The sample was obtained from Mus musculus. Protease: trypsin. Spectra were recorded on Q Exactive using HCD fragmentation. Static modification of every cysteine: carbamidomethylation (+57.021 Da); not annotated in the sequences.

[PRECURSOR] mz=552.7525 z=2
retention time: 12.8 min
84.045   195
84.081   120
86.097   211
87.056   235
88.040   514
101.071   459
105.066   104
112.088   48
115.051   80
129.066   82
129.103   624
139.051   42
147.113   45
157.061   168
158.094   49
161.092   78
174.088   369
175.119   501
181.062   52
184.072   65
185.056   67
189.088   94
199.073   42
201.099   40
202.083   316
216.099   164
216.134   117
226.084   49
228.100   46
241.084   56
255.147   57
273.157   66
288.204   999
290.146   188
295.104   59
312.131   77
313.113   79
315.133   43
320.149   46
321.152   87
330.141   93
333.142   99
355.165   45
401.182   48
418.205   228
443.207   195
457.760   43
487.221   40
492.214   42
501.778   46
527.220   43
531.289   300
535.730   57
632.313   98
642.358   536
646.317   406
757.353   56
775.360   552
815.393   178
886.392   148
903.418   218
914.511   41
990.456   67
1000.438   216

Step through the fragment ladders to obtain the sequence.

The precursor m/z of 552.7525 at charge 2+ translates to a neutral mass of 1103.490 Da.

The y ladder begins at 19.018 (water plus a proton) and is read from the C-terminus:
y1 175.119: +156.101 = R
y2 290.146: +115.027 = D
y3 418.205: +128.059 = Q
y4 531.289: +113.084 = L/I
y5 646.317: +115.028 = D
y6 775.360: +129.043 = E
y7 903.418: +128.058 = Q
y8 990.456: +87.038 = S
What remains between the final y ion and the whole peptide (MH+)? 114.04 = N

From a start of one proton (1.007), the b ions read from the N-terminal end:
b2 202.083: +201.076 = tentatively N + S, order unknown
b3 330.141: +128.058 = Q

The match is NSQEDLQDR (calculated mass 1103.484 Da). Telling L from I takes more than these masses.

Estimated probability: 99%
Explained peaks: 84.045 Imm-E-H2O | 86.097 Imm-L/I | 87.056 a1 | 88.040 Imm-D | 101.071 Imm-Q | 112.088 Imm-R-NH3 | 158.094 y1-NH3 | 174.088 a2 | 175.119 y1 | 184.072 b2-H2O | 185.056 b2-NH3 | 202.083 b2 | 216.099 internal SQ | 290.146 y2 | 312.131 b3-H2O | 313.113 b3-NH3 | 330.141 b3 | 401.182 y3-NH3 | 418.205 y3 | 443.207 y7-H2O^2+ | 531.289 y4 | 646.317 y5 | 757.353 y6-H2O | 775.360 y6 | 886.392 y7-NH3 | 903.418 y7 | 990.456 y8
Probably mixed in: TSGSKPAADIR (2+, m/z 551.80): 189.088 b2 | 288.204 y2 | 333.142 b4 | 642.358 y6 | 815.393 b9 | 914.511 y9